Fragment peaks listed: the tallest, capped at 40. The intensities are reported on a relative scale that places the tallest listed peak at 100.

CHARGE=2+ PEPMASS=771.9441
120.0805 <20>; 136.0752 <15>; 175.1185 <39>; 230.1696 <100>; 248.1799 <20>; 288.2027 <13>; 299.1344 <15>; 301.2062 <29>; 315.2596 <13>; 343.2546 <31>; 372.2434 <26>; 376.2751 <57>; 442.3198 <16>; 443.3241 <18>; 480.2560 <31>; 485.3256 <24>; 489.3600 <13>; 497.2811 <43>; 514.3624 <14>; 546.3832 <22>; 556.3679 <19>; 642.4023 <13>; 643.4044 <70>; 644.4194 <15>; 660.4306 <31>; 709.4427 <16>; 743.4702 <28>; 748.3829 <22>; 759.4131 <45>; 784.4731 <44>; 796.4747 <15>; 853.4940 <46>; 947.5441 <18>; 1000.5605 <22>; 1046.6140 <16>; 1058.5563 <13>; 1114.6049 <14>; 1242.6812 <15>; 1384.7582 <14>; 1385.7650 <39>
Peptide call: (tmt)-AALALDYVPPGAR
Estimated probability: 99%
Could also be: none
Elemental formula: C68[13C]4H116N17[15N]O19
Calculated mass: 1541.8769 Da
Precursor error: -2.1 ppm
From protein: Prolyl 4-hydroxylase alpha subunit Fe(2+) 2OG dioxygenase domain-containing protein (D0Y83_10745, A0A5P6NCA1)
Residues: 21-33
Order not shown by the fragments: L5-D6, P9-A12
What each peak is: immonium Y 136.0752; y(1) 175.1185; tag ion 230.1696; b(1) 301.2062; b(2) 372.2434; y(5)-17 480.2560; b(3) 485.3256; y(5) 497.2811; b(4) 556.3679; y(7) 759.4131; b(6) 784.4731; b(7) 947.5441; b(8) 1046.6140; y(10) 1058.5563; y(12) 1242.6812

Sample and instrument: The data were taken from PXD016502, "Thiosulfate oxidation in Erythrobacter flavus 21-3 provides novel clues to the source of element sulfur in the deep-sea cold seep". Sampled organism(s): Qipengyuania flava. Recorded for this sample: strain: 21-3; genome: CP032228; material: cells; genotype: wild type; medium: 2216E marine broth in artificial seawater. The peptides result from digestion with trypsin. Instrument: Q Exactive Plus; fragmentation: HCD.